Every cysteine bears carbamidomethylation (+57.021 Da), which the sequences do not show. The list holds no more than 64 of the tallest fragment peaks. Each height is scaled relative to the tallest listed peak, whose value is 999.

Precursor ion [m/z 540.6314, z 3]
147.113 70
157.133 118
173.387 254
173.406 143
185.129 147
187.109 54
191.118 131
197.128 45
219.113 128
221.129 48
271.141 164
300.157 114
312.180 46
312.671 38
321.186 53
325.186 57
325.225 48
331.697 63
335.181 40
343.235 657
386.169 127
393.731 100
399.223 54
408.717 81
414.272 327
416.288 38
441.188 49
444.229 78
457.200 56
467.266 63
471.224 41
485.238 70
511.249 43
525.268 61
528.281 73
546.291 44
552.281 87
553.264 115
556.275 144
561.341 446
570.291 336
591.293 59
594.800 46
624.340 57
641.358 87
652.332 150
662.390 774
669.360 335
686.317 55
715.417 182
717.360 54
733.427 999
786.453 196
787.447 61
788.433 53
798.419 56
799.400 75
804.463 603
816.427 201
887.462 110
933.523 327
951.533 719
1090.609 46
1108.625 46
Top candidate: IADVNGVFAATFAPVK
How sure: confident
Modified residues: none | Molecular formula: C76H118N18O21 | Mass error: +0.3 ppm | Matched intensity: 80% | Cleavages seen: 12 of 15 | Measured neutral mass: 1618.872 Da | Residues whose order the peaks leave open: I1-A2, N5-G6, P14-V15
Fragment matches:
147.113 70 y1
157.133 118 a2
173.387 254 ?
173.406 143 ?
185.129 147 b2
187.109 54 ?
191.118 131 internal FA-CO
197.128 45 internal PV
219.113 128 internal FA
221.129 48 ?
271.141 164 internal VNG
300.157 114 b3
312.180 46 ?
312.671 38 ?
321.186 53 ?
325.186 57 ?
325.225 48 y3-H2O
331.697 63 y6++
335.181 40 ?
343.235 657 y3
386.169 127 internal DVNG
393.731 100 y8-H2O++
399.223 54 b4
408.717 81 ?
414.272 327 y4
416.288 38 ?
441.188 49 ?
444.229 78 ?
457.200 56 ?
467.266 63 y9-H2O++
471.224 41 ?
485.238 70 ?
511.249 43 ?
525.268 61 ?
528.281 73 ?
546.291 44 ?
552.281 87 b6-H2O
553.264 115 b6-NH3
556.275 144 ?
561.341 446 y5
570.291 336 b6
591.293 59 ?
594.800 46 ?
624.340 57 ?
641.358 87 ?
652.332 150 b7-NH3
662.390 774 y6
669.360 335 b7
686.317 55 ?
715.417 182 y7-H2O
717.360 54 ?
733.427 999 y7
786.453 196 y8-H2O
787.447 61 ?
788.433 53 a8
798.419 56 b8-H2O
799.400 75 b8-NH3
804.463 603 y8
816.427 201 b8
887.462 110 b9
933.523 327 y9-H2O
951.533 719 y9
1090.609 46 ?
1108.625 46 ?

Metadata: Species sampled: Ferrimicrobium acidiphilum DSM 19497. Sample details: run type: fraction series; strain: DSM 19497; material: cells; fraction: basic reverse phase fraction 03. The sample was digested using trypsin. Spectra were acquired by HCD fragmentation; the instrument was Orbitrap Fusion.